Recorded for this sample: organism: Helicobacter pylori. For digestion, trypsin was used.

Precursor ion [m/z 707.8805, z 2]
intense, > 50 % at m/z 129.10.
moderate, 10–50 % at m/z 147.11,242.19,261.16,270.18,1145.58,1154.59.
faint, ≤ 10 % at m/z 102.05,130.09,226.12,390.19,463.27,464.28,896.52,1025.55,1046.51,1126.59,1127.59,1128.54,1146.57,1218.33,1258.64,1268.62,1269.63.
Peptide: [Carbamidomethyl]-VLVERLEEENK, 0.70
Assigned peaks:
102.05  immonium E
129.10  a1
130.09  y1-NH3
147.11  y1
242.19  a2
261.16  y2
270.18  b2
390.19  y3
896.52  b7
1025.55  b8
1046.51  y8
1128.54  y9-NH3
1145.58  y9
1154.59  b9